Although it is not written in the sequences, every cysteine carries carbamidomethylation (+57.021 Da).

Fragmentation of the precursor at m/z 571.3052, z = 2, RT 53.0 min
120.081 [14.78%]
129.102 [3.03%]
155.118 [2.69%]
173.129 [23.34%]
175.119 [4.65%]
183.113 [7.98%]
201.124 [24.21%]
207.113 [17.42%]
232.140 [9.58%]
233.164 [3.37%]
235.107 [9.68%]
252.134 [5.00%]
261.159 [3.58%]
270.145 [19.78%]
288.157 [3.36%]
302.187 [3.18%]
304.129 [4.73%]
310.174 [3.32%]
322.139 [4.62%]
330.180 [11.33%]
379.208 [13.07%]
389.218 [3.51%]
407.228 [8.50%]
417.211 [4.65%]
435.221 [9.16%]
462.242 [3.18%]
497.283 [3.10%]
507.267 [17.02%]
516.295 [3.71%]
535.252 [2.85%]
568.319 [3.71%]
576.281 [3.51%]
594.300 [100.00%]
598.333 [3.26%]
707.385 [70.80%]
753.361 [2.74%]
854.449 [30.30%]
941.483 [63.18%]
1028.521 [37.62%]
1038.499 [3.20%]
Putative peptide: LSSFLSQFGR
Probability correct: 99%
Molecular formula: C52H80N14O15 | Monoisotopic mass: 1140.5928 Da | Precursor error: +2.7 ppm | Backbone bonds with an ion: 9 of 9 | Source protein: RNA 5'-monophosphate methyltransferase (BCDIN3D, Q7Z5W3) | Precursor neutral mass: 1140.596 Da | Order not shown by the fragments: none
Ions assigned:
y5: 594.300
y6: 707.385
y8: 941.483
y9: 1028.521
y7: 854.449
b2: 201.124
a2: 173.129
b3-18: 270.145
int SF-28: 207.113
y4: 507.267
Imm-F: 120.081
y3: 379.208
int SF: 235.107
y2: 232.140
b4: 435.221
a4: 407.228
b2-18: 183.113
int SSF-18: 304.129
y1: 175.119
b4-18: 417.211
int SSF: 322.139
int FL: 261.159
y5-18: 576.281
int FL-28: 233.164
b3: 288.157
y8-18(2+): 462.242

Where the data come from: Material from Homo sapiens was analysed. Fragmentation method: HCD.